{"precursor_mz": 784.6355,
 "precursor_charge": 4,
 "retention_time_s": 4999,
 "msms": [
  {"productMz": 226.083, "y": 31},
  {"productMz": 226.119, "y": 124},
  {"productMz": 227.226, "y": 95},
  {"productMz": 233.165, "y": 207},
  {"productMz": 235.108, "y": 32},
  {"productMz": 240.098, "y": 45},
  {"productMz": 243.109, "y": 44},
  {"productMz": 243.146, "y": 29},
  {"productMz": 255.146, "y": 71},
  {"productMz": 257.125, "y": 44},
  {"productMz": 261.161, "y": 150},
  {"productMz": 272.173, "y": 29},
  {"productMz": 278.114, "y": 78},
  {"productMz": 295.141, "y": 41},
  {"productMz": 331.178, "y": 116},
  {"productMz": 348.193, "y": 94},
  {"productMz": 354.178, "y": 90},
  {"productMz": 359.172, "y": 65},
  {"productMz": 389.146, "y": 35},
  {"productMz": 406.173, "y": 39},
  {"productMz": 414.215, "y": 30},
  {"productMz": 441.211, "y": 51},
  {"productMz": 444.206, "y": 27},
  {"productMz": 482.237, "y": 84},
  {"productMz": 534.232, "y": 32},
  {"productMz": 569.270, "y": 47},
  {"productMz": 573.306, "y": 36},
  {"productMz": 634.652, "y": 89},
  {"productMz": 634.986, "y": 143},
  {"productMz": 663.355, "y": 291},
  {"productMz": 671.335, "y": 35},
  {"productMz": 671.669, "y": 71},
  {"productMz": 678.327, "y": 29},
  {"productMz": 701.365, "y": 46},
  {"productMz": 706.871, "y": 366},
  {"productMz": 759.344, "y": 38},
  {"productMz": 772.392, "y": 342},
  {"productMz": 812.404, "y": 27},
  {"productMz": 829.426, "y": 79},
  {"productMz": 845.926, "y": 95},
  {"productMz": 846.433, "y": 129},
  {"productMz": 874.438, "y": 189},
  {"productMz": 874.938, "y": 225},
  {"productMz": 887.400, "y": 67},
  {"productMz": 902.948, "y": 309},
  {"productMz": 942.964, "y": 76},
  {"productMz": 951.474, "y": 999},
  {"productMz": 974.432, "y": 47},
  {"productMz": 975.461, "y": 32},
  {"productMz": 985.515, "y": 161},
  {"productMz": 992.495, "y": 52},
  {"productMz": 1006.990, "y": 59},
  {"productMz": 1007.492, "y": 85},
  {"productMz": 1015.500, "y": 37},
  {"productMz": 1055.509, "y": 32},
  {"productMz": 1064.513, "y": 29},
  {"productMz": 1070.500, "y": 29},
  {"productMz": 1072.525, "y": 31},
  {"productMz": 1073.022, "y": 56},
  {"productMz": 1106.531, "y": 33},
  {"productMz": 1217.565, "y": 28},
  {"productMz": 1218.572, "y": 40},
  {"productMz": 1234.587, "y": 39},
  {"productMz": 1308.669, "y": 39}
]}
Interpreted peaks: [(226.12, "internal-PQ"), (233.17, "a2"), (235.11, "internal-FS"), (243.11, "internal-NQ"), (255.15, "y2-NH3"), (257.13, "internal-QQ"), (261.16, "b2"), (272.17, "y2"), (278.11, "internal-YN"), (348.19, "b3"), (354.18, "internal-PQQ"), (359.17, "internal-PGGF"), (406.17, "internal-QYN"), (441.21, "internal-SPQQ"), (482.24, "internal-PQQQ"), (534.23, "internal-QQYN"), (573.31, "b5"), (634.65, "y18+++"), (634.99, "y18+++ M+1"), (663.36, "y12++"), (678.33, "y6"), (701.37, "b6"), (706.87, "y13++"), (759.34, "internal-PQQQYN"), (772.39, "y14++"), (829.43, "b7"), (845.93, "y15++"), (846.43, "y15++ M+1"), (874.44, "y16++"), (874.94, "y16++ M+1"), (902.95, "y17++"), (942.96, "y18-NH3++"), (951.47, "y18++"), (975.46, "b8-NH3"), (985.52, "y9"), (992.50, "b8"), (1006.99, "y19-NH3++"), (1007.49, "y19-NH3++ M+1"), (1015.50, "y19++"), (1072.53, "y20++"), (1073.02, "y20++ M+1"), (1106.53, "b9"), (1217.57, "b10-NH3"), (1218.57, "b10-NH3 M+1"), (1234.59, "b10"), (1308.67, "y12-NH3")]
Best candidate: LFSPQQQYNQPGGFMSPSRPPLSTSMPR
Certainty: confident
Precursor mass error: +2.0 ppm; Intensity explained: 87%; Backbone bonds with an ion: 17 of 27; Protein: PAT1 homolog 2 (patl2, E7FAC4); Protein's organism: Danio rerio

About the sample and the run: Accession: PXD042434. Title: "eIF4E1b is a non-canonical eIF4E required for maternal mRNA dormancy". The sample was taken from Danio rerio. The proteins were cleaved with trypsin. MS2 fragmentation method: HCD.